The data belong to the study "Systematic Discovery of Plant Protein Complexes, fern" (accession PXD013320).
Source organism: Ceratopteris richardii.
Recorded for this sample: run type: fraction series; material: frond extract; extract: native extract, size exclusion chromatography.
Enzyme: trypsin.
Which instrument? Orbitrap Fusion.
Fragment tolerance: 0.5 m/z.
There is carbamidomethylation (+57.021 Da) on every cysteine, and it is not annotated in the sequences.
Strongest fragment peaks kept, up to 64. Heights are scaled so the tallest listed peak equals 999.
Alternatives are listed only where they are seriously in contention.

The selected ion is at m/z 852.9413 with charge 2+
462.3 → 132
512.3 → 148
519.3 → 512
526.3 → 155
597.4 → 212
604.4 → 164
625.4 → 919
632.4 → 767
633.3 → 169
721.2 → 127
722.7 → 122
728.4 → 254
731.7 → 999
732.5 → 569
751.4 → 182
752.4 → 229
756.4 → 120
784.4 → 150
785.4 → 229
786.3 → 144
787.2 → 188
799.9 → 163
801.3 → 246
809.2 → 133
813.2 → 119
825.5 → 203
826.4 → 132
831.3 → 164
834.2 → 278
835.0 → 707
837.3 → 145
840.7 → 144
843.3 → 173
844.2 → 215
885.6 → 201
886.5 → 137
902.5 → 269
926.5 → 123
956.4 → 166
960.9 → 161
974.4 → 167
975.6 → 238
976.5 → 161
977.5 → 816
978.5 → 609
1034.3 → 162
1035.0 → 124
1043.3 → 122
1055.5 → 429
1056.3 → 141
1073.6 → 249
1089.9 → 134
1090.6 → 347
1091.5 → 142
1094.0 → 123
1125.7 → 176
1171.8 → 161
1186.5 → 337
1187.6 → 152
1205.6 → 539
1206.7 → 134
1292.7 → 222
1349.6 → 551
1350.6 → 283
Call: ELLGSDIDMVIGDVTK (99%)
Calculated monoisotopic mass: 1703.8652 Da
Share of listed intensity explained: 44%
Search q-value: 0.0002
Protein match: Uncharacterized protein (KP509_38G046400, A0A8T2Q3I6)
Position in protein: 160-175
Species: Ceratopteris richardii
Measured neutral mass: 1703.868 Da
Identified fragments: 462.3 (y4); 519.3 (y5); 632.4 (y6); 977.5 (y9); 1090.6 (y10); 1205.6 (y11); 1292.7 (y12); 1349.6 (y13); 728.4 (b7); 974.4 (b9); 1073.6 (b10); 1186.5 (b11); 825.5 (b8-H2O); 956.4 (b9-H2O); 1055.5 (b10-H2O); 844.2 (precursor-H2O 2+); 633.3 (y6 isotope); 826.4 (b8-H2O isotope); 978.5 (y9 isotope); 1056.3 (b10-H2O isotope); 1091.5 (y10 isotope); 1206.7 (y11 isotope); 1350.6 (y13 isotope)